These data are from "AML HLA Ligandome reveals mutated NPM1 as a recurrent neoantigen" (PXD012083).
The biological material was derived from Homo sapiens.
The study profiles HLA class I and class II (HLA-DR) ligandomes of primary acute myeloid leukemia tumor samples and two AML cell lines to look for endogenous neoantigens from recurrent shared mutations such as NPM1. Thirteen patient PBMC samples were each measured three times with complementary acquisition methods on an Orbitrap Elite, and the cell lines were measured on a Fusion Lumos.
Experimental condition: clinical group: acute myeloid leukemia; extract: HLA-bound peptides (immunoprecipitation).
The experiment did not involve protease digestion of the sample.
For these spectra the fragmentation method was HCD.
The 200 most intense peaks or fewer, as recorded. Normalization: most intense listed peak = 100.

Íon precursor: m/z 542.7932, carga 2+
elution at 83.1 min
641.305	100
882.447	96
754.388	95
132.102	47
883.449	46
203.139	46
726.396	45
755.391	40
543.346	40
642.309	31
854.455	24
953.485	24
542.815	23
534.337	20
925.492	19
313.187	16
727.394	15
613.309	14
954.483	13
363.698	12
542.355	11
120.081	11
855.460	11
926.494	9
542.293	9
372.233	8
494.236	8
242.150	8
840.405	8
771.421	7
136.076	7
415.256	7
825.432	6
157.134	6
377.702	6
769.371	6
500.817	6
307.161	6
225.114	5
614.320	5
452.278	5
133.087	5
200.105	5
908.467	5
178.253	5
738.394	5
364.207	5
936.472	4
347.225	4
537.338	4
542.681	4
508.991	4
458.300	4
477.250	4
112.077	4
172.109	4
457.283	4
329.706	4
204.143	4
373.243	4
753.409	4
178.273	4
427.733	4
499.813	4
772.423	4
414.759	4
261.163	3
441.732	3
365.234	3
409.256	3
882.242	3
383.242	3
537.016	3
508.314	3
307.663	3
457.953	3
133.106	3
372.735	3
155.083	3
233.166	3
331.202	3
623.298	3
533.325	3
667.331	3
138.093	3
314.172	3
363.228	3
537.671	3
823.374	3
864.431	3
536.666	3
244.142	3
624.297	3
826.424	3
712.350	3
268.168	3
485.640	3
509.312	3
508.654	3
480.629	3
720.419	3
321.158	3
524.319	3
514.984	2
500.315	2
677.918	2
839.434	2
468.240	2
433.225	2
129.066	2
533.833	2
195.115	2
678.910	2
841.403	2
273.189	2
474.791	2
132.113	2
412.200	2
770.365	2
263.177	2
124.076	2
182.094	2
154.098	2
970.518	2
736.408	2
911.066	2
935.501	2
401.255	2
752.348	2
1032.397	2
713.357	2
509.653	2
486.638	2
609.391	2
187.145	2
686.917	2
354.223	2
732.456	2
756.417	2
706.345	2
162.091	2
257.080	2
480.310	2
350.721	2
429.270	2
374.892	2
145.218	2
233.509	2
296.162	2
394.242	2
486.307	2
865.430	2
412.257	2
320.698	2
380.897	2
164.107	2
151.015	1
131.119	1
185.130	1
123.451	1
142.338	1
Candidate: SRYSFIQAL
Certainty: very high
Competing matches: -
PTMs: none
Molecular formula: C50H77N13O14
Intensity explained: 63%
Bond coverage: 6 of 8
From protein: Nuclear pore complex protein Nup205 (NUP205, Q92621)
Protein positions: 1991-1999
Species: Homo sapiens
Precursor neutral mass: 1083.572 Da
Order taken from the database: S1-R2, Y3-S4
Explained peaks:
- imm(F), 120.081
- y1, 132.102
- y1 13C, 133.106
- imm(Y), 136.076
- int QA-CO, 172.109
- y2-H2O, 185.130
- int QA, 200.105
- y2, 203.139
- y2 13C, 204.143
- int FI-CO, 233.166
- int IQ, 242.150
- b2, 244.142
- int FI, 261.163
- y3-H2O, 313.187
- y3-NH3, 314.172
- b5++, 321.158
- y3, 331.202
- b6++, 377.702
- b7++, 441.732
- b8-H2O++, 468.240
- b8++, 477.250
- b4, 494.236
- a5, 613.309
- b5-H2O, 623.298
- b5, 641.305
- b5 13C, 642.309
- a6, 726.396
- a6 13C, 727.394
- b6, 754.388
- b6 13C, 755.391
- a7, 854.455
- a7 13C, 855.460
- b7-H2O, 864.431
- b7-H2O 13C, 865.430
- b7, 882.447
- b7 13C, 883.449
- a8, 925.492
- a8 13C, 926.494
- b8-NH3, 936.472
- b8, 953.485
- b8 13C, 954.483